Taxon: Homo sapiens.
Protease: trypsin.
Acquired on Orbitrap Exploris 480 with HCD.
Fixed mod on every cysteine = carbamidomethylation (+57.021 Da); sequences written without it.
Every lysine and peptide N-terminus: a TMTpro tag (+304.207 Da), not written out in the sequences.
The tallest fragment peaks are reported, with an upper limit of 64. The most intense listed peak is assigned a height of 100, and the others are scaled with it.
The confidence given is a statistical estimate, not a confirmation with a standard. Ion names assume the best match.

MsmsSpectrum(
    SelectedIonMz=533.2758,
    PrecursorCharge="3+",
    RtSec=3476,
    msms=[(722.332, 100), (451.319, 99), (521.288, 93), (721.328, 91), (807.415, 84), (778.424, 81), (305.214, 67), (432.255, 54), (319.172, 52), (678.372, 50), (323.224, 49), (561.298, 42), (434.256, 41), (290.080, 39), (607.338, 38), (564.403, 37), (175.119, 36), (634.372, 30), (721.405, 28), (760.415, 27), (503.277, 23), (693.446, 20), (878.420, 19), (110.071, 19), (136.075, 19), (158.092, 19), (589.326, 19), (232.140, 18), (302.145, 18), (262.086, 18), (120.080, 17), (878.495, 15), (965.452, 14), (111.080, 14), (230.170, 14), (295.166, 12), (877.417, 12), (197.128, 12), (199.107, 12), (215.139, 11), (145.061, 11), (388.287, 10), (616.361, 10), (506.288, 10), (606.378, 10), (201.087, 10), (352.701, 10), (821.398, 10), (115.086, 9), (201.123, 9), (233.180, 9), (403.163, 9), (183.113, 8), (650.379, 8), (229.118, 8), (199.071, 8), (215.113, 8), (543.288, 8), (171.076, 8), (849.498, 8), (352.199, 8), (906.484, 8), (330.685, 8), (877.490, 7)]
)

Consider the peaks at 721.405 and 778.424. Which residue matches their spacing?
Peak-to-peak difference 57.019; matches glycine (G), residue mass 57.021.

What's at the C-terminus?
R = arginine.

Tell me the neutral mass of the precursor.
1596.806 Da, found by subtracting 1.00728 from the m/z and multiplying the difference by 3.

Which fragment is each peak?
y1 +R 175.119
y2 +G 232.140
y3 +S 319.172
y4 +I 432.255
y5 +E 561.298
y6 +C 721.328
y8 +GV 877.417
b1 +E 434.256
b2 +S 521.288
b3 +L 634.372
b4 +S 721.405
b5 +G 778.424
b6 +V 877.490
y1-NH3 158.092
y2-NH3 215.113
y3-NH3 302.145
y5-H2O 543.288
b2-H2O 503.277
b3-H2O 616.361
b5-H2O 760.415
a3 606.378
a6 849.498
internal SG 145.061
internal SL-H2O 183.113
internal SL 201.123
internal CE-CO 262.086
internal CE 290.080
internal CEI 403.163
tag ion 305.214

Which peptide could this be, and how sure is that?
  ESLSGVCEISGR (secure)

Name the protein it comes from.
Defensin alpha 5 (DEFA5, Q01523), residues 76 to 87.

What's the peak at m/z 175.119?
Peak at m/z 175.119, assigned y1: the last residue (R), charge 1+.

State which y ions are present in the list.
y1, y2, y3, y4, y5, y6 and y8.

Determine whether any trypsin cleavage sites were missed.
Missed cleavages: none.